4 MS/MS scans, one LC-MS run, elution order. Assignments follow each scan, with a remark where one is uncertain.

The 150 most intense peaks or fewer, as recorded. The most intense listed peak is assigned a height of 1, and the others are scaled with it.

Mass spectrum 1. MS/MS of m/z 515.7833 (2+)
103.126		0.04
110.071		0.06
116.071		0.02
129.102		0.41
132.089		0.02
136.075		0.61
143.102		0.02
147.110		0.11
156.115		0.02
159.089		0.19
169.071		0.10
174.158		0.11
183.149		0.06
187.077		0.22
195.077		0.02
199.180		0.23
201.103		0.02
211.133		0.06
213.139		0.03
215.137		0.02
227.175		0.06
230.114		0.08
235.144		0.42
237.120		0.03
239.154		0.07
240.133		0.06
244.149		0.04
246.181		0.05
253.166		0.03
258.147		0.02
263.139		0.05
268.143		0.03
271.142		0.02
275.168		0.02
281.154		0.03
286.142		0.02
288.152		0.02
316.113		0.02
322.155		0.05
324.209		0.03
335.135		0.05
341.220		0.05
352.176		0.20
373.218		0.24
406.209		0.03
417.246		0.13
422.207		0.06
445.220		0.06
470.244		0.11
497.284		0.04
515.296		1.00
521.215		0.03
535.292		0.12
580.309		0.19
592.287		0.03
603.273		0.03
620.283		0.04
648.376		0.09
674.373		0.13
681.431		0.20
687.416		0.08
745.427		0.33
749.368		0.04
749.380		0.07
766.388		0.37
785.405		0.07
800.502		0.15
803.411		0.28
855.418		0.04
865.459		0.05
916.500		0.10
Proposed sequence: EGVPLLM[+15.9949]QK (90%)
Modifications: oxidation on M7
Formula: C45H79N11O14S
Bonds covered: 4 of 8
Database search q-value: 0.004
Assigned peaks:
- y1-H2O, 129.102
- y6, 745.427
- y6 2+, 373.218
- y6-CH4SO, 681.431
- y4, 535.292
- y5, 648.376
- y3, 422.207
- y6-CH4SO 2+, 341.220
- b3, 286.142
- a3, 258.147
Looks chimeric with: YVWYGNVK, 2+, precursor 514.77. Ions: y2 246.181, b2 263.139, y4 417.246, y5 580.309, y6 766.388, y7 865.459

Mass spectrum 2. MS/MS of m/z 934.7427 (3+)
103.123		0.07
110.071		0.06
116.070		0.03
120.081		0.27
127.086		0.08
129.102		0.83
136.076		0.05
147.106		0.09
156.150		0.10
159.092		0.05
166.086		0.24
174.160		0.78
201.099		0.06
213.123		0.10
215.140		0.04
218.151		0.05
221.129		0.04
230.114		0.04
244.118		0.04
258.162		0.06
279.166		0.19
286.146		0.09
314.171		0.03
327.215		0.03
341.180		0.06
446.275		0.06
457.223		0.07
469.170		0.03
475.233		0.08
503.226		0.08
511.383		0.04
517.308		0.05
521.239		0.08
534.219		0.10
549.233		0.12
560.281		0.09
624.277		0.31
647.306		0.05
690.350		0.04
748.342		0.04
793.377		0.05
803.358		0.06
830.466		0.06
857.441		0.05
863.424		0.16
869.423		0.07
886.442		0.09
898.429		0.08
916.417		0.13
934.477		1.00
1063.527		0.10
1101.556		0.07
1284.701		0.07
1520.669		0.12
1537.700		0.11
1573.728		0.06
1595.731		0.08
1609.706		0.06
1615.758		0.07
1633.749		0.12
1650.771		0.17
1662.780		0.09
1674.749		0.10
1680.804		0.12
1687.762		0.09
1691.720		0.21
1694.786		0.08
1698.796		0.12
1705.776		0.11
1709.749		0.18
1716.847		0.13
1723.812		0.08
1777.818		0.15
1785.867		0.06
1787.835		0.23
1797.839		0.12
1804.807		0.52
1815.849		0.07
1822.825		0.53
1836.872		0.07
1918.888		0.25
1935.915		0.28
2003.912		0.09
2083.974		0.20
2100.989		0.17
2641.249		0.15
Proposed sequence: unknown

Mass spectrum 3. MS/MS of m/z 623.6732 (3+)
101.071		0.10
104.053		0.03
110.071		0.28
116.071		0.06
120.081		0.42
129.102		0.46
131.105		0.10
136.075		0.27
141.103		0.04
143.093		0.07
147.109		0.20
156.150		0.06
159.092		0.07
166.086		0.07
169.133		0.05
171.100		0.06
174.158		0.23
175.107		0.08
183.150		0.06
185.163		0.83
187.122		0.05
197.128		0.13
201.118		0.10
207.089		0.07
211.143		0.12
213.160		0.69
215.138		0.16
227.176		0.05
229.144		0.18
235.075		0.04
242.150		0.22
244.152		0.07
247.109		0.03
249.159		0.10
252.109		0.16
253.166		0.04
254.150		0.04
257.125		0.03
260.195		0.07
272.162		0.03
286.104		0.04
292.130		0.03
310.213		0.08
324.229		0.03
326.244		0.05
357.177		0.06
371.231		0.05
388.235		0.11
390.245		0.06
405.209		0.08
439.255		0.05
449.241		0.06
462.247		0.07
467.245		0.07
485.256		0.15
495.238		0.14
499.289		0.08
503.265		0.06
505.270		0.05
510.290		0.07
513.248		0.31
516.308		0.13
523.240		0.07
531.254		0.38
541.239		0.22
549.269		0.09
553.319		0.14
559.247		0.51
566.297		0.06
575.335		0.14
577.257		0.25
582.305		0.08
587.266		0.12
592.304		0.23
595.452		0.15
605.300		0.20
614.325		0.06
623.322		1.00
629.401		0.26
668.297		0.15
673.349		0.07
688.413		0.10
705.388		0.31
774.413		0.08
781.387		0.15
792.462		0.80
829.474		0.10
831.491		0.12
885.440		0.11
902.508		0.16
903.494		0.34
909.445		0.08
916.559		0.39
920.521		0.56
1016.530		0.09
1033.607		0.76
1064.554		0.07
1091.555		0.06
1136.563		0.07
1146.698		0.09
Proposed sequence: unidentified

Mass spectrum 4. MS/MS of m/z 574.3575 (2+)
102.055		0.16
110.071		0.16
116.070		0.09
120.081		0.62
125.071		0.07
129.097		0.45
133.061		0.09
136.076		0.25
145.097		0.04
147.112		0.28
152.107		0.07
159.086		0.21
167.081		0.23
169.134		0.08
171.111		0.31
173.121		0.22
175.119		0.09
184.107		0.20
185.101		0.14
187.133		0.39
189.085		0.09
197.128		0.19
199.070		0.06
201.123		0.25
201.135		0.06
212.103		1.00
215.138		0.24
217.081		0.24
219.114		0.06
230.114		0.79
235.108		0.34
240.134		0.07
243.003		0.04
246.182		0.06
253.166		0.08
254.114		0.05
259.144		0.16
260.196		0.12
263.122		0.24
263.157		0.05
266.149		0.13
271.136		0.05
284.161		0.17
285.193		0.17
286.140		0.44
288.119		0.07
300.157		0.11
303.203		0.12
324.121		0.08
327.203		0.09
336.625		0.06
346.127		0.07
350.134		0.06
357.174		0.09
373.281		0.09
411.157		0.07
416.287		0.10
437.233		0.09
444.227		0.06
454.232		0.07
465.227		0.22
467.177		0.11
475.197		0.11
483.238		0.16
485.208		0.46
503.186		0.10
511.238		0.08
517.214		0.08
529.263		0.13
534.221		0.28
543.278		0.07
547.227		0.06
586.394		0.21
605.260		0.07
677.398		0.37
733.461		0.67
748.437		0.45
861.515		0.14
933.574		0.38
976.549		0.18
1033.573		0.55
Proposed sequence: LTSIFGGVLLK (85%)
Modifications: none
Formula: C55H94N12O14
Bonds covered: 6 of 10
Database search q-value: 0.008
Assigned peaks:
- y7, 733.461
- F immonium, 120.081
- y9, 933.574
- y1, 147.112
- b2, 215.138
- y6, 586.394
- b2-H2O, 197.128
- b3-H2O, 284.161
- y2, 260.196
- y3, 373.281

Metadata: The peptides result from digestion with trypsin.